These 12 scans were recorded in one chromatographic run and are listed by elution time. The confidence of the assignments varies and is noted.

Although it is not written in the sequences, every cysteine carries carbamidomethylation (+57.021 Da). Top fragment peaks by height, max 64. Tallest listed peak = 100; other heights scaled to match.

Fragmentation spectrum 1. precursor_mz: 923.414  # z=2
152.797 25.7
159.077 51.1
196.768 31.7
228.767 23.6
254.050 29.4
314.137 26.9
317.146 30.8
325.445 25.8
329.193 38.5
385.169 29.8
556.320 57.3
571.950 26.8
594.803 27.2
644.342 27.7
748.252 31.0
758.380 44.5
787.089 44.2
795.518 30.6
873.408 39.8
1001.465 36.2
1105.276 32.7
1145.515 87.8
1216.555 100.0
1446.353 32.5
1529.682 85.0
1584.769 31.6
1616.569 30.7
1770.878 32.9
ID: SAGTPSEAGSQDSDGAVGPR (0.90)
Bonds covered: 9 of 19
Labelled peaks: 1216.555 y13 | 1145.515 y12 | 1529.682 y16 | 556.320 y6 | 159.077 b2 | 758.380 y8 | 873.408 y9 | 329.193 y3 | 1001.465 y10 | 317.146 b4 | 385.169 PSEA internal | 314.137 PSE internal

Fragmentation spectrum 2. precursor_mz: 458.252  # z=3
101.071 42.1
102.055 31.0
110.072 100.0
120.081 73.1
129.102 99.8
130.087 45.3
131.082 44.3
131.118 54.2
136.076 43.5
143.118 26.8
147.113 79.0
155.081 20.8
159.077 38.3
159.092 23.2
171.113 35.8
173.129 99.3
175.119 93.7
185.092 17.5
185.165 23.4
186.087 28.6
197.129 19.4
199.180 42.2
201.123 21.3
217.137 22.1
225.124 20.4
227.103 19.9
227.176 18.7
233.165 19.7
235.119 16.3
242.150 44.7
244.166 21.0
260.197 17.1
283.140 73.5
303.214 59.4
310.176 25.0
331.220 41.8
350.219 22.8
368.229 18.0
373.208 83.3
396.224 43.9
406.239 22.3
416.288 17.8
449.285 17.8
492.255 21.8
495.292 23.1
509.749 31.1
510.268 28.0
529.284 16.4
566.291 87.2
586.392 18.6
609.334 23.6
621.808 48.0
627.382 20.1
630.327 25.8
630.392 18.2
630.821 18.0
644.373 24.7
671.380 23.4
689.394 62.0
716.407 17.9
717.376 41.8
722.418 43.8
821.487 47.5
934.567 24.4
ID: no peptide assigned
Seems to contain ions of: ASPGQIVIVHPEK [z=3] - 147.113 y1 | 159.077 b2 | 373.208 y3 | 510.268 y4 | 609.334 y5 | 722.418 y6 | 821.487 y7 | 934.567 y8

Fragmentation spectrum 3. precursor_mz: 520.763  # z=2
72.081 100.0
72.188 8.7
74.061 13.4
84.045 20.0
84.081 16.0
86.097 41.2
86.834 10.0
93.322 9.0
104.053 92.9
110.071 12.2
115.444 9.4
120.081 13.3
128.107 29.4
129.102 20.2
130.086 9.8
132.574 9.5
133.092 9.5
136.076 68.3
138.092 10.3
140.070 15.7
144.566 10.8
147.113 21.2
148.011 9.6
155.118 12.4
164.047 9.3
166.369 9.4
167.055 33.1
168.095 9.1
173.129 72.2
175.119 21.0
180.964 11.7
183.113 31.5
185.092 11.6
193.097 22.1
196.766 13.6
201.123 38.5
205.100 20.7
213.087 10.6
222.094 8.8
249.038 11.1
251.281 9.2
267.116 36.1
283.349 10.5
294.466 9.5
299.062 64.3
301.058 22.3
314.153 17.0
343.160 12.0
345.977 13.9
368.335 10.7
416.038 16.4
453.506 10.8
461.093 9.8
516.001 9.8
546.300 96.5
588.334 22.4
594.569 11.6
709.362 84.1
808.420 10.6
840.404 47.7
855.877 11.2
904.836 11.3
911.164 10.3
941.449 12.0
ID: no peptide assigned

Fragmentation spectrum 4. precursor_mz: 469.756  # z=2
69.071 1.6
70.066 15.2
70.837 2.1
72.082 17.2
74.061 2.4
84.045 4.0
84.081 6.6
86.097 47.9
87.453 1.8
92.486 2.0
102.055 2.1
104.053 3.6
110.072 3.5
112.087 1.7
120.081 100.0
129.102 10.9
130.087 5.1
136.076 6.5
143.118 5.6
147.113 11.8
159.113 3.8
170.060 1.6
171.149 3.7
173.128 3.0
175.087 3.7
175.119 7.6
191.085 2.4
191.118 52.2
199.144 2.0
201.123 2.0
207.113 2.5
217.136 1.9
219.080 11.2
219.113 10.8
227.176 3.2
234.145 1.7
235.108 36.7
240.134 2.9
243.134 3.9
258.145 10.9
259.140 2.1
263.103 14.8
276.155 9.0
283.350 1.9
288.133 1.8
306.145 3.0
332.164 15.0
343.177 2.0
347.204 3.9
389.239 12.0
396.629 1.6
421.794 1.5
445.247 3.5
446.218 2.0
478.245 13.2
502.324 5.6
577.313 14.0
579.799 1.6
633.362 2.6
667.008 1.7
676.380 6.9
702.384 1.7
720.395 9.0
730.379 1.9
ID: AFSMIIEK (0.99)
Bonds covered: 6 of 7
Labelled peaks: 120.081 Imm-F | 191.118 a2 | 86.097 Imm-L/I | 235.108 FS internal | 332.164 SMI internal | 389.239 y3 | 147.113 y1 | 219.080 SM internal | 129.102 y1-H2O | 258.145 y2-H2O | 219.113 b2 | 276.155 y2 | 720.395 y6 | 84.081 Imm-K-NH3 | 502.324 y4 | 130.087 y1-NH3 | 84.045 Imm-E-H2O | 243.134 IE internal | 104.053 Imm-M | 445.247 SMII internal | 227.176 II internal | 306.145 b3 | 633.362 y5 | 207.113 FS-CO internal | 191.085 SM-CO internal | 102.055 Imm-E | 288.133 b3-H2O | 702.384 y6-H2O

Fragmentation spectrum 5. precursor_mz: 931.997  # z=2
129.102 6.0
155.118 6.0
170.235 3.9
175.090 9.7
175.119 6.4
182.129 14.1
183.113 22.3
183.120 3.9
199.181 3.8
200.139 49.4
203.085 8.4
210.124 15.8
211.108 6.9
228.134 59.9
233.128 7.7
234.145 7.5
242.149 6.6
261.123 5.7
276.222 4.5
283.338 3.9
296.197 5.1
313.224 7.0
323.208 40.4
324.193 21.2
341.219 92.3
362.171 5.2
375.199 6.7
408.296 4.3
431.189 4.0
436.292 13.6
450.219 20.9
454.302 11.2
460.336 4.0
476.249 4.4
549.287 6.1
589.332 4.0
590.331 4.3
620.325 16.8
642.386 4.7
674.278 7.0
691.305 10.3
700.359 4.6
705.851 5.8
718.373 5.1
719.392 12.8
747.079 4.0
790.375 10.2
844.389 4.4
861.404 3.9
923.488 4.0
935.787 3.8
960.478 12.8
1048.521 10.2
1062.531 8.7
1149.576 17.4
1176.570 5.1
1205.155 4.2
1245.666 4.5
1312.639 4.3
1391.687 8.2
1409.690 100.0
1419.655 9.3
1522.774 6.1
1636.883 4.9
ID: AAVVLQRNM(+15.99)RM(+15.99)WVTR (0.30)
Labelled peaks: 1409.690 y10 | 341.219 b4 | 323.208 b4-H2O | 436.292 b5-H2O | 454.302 b5 | 1391.687 y10-H2O | 313.224 a4 | 242.149 b3 | 175.119 y1 | 1522.774 y11 | 923.488 prec-NH3^2+

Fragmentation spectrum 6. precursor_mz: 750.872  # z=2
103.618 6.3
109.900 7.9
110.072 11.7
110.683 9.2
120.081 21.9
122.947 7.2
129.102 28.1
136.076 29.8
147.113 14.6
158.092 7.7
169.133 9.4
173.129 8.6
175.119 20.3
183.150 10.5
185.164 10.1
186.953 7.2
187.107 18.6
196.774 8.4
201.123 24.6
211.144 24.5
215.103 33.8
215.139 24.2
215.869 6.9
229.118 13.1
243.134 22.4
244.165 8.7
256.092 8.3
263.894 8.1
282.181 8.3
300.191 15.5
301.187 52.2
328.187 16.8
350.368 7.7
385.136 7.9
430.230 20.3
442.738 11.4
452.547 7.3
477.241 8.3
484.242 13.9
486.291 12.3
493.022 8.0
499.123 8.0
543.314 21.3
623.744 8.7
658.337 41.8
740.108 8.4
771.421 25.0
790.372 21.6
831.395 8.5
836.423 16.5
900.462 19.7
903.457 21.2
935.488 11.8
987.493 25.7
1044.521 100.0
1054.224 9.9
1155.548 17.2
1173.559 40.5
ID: VDIEGSEIDIEGPK (0.99)
Bonds covered: 12 of 13; Protein: PDZ domain-containing protein (A0A8P4KK15); Residues: 1930-1943
Labelled peaks: 1044.521 y10 | 301.187 y3 | 658.337 y6 | 1173.559 y11 | 215.103 b2 | 129.102 y1-H2O | 987.493 y9 | 771.421 y7 | 201.123 DI-CO internal | 215.139 IE-CO internal | 243.134 IE internal | 543.314 y5 | 430.230 y4 | 900.462 y8 | 187.107 a2 | 1155.548 y11-H2O | 328.187 b3 | 300.191 a3 | 147.113 y1 | 229.118 DI internal | 244.165 y2
Likely also present: ASDPLILGSCPEIK [z=2] - 484.242 b5 | 486.291 y4 | 790.372 y7 | 903.457 y8

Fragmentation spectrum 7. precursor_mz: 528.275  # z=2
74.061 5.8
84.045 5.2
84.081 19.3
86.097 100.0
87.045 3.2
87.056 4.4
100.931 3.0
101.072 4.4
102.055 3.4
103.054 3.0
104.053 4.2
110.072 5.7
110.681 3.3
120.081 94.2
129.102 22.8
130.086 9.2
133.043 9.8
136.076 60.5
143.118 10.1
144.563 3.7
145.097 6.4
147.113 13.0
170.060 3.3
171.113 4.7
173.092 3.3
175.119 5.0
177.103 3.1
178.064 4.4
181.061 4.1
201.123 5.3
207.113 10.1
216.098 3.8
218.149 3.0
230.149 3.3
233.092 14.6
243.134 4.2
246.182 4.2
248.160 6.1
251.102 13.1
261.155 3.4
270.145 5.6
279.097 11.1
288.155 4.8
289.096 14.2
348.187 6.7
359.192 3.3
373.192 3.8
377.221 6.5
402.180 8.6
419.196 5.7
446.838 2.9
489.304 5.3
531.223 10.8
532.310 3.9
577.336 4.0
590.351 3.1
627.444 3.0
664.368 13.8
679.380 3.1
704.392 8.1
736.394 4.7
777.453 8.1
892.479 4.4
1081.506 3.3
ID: YDISSLMVK (0.99)
Bonds covered: 7 of 8; Protein: Endoplasmic reticulum-Golgi intermediate compartment protein (LOC127352906, A0A8C4F303); Residues: 330-338
Labelled peaks: 86.097 Imm-L/I | 136.076 Imm-Y | 129.102 y1-H2O | 84.081 Imm-K-NH3 | 664.368 y6 | 251.102 a2 | 147.113 y1 | 279.097 b2 | 130.086 y1-NH3 | 777.453 y7 | 377.221 y3 | 419.196 SSLM internal | 270.145 ISS-H2O internal | 288.155 ISS internal | 892.479 y8 | 104.053 Imm-M | 246.182 y2 | 577.336 y5
Likely also present: LGFGFAISGGK [z=2] - 171.113 b2 | 261.155 y3 | 348.187 y4 | 532.310 y6 | 679.380 y7 | 736.394 y8

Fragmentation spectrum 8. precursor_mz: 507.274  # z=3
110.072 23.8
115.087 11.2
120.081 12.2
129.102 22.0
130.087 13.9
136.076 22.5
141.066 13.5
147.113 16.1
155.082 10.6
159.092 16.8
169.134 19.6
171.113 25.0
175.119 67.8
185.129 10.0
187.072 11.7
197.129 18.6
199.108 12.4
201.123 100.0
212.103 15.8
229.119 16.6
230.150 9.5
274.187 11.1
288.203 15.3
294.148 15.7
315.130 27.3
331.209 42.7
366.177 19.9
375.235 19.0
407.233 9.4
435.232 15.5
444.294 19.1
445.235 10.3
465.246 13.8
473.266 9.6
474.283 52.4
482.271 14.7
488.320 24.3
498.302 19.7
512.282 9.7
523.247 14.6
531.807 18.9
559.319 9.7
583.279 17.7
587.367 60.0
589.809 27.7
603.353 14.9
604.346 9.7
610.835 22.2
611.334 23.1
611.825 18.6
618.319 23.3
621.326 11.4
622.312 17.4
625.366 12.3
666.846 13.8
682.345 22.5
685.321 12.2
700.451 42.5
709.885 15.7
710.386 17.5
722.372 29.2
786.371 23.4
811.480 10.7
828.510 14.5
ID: none found
Seems to contain ions of: ADQLIWLR [z=2] - 175.119 y1 | 187.072 b2 | 288.203 y2 | 315.130 b3 | 474.283 y3 | 587.367 y4 | 700.451 y5 | 828.510 y6

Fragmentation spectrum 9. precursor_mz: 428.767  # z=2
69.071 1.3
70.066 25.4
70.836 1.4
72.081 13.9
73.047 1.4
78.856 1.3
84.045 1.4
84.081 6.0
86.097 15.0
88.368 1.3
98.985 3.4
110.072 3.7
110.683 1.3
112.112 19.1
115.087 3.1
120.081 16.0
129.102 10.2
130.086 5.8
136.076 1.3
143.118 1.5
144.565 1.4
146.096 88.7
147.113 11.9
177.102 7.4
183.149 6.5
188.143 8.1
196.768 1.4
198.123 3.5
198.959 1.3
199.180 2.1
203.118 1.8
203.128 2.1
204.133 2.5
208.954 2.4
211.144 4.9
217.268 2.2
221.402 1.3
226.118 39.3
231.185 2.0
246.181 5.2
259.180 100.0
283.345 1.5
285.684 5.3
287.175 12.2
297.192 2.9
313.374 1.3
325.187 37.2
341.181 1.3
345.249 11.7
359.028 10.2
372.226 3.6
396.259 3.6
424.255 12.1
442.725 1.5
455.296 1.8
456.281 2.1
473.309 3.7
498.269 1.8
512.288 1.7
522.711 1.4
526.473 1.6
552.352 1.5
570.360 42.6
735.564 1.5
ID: KSAPINVK (0.95)
Bonds covered: 4 of 7; Protein: Titin (A0A8P4FY84); Residues: 13632-13639
Labelled peaks: 570.360 y5 | 325.187 PIN internal | 70.066 Imm-P | 86.097 Imm-L/I | 72.081 Imm-V | 424.255 PINV internal | 147.113 y1 | 129.102 y1-H2O | 183.149 PI-CO internal | 84.081 Imm-K-NH3 | 130.086 y1-NH3 | 285.684 y5^2+ | 246.181 y2 | 211.144 PI internal | 473.309 y4 | 198.123 b2-H2O | 456.281 y4-NH3 | 455.296 y4-H2O

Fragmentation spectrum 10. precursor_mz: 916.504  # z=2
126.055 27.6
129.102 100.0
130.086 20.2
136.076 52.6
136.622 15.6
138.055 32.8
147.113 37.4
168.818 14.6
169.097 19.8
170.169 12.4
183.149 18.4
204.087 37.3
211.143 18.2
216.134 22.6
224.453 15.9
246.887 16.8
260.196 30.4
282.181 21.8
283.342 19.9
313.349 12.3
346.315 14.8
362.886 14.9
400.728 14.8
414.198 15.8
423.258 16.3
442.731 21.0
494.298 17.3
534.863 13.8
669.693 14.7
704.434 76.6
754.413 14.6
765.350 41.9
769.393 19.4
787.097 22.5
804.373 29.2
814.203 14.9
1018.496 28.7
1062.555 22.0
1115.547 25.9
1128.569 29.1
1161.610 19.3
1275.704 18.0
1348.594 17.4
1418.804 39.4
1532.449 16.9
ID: (-17.03)-QSSKPYLQNVPLAYLK (0.90)
Bonds covered: 6 of 15; Protein: NADH dehydrogenase [ubiquinone] 1 alpha subcomplex subunit 10, mitochondrial (ndufa10, A0A8P4GQC3); Residues: 220-235
Labelled peaks: 129.102 y1-H2O | 704.434 y6 | 136.076 Imm-Y | 1418.804 y12 | 147.113 y1 | 260.196 y2 | 1128.569 b10 | 282.181 PLA internal | 130.086 y1-NH3 | 769.393 b7-H2O | 494.298 y4 | 423.258 y3 | 414.198 b4

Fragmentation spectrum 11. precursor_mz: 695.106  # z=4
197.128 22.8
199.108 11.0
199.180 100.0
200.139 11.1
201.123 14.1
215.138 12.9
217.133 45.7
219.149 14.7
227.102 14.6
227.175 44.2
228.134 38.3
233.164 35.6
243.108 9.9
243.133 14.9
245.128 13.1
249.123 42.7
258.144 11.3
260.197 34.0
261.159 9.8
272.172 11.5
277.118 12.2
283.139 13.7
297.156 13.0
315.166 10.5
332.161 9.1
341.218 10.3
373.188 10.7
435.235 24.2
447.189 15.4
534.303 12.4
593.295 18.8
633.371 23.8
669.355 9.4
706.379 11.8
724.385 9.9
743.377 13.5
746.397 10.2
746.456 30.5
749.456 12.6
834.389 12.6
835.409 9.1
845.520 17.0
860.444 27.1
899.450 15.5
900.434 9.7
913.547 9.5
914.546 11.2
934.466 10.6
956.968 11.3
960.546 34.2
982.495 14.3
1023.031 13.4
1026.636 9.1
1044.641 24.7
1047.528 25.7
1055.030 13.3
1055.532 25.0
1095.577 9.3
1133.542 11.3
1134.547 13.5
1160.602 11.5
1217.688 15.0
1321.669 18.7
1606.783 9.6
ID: ILEAGANPVIGHM(+15.99)HPEIFEIMSDIK (0.90)
Bonds covered: 10 of 24
Labelled peaks: 199.180 a2 | 227.175 b2 | 960.546 b10-H2O | 260.197 y2 | 1055.532 y18^2+ isotope | 593.295 y5 | 1321.669 y11 | 447.189 IMSD internal | 982.495 y8 | 283.139 ANP internal | 1023.031 y18-CH4SO^2+ | 1055.030 y18^2+ | 297.156 y5^2+ | 706.379 y6 | 956.968 y16^2+ | 243.108 GAN internal | 900.434 y15^2+ | 669.355 b7 | 1095.577 y9
Likely also present: GLSGLDVLVVYPR [z=2] - 258.144 b3 | 272.172 y2 | 315.166 b4 | 435.235 y3 | 534.303 y4 | 633.371 y5 | 746.456 y6 | 845.520 y7 | 1217.688 y11

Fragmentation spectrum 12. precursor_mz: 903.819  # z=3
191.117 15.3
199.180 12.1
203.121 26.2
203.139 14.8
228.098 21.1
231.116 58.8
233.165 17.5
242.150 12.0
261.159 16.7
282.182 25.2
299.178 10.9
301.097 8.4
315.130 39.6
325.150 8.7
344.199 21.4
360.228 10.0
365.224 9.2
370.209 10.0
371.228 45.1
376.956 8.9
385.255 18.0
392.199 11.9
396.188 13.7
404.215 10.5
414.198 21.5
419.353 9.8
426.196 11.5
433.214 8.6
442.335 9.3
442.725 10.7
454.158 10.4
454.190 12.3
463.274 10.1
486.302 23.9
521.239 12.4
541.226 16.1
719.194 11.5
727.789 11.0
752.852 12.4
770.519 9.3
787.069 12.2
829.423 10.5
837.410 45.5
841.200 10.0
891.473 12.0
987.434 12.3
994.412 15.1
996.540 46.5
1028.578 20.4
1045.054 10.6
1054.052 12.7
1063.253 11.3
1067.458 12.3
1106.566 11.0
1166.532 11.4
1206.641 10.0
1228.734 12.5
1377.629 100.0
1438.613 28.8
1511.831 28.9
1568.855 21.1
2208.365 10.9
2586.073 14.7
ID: VMLFIGGPPTQGPGMVVGDELKTPIR (0.90)
Bonds covered: 8 of 25; Protein: Protein transport protein SEC23 (sec23b, A0A8C4IAY9); Residues: 287-312
Labelled peaks: 231.116 b2 | 996.540 y19^2+ | 371.228 ELK internal | 1511.831 y14 | 203.121 a2 | 486.302 y4 | 344.199 b3 | 1568.855 y15 | 1028.578 y9 | 385.255 y3 | 392.199 MLF internal | 1045.054 y21-NH3^2+

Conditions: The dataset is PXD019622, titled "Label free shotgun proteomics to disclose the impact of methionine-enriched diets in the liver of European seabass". Sample from Dicentrarchus labrax. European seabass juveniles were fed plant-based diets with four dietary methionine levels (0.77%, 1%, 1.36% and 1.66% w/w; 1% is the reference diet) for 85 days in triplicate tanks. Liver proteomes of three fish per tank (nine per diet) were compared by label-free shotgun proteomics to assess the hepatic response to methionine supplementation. Sample details: material: liver; time: 85 days of feeding. The digesting enzyme was trypsin. Instrument | Q Exactive.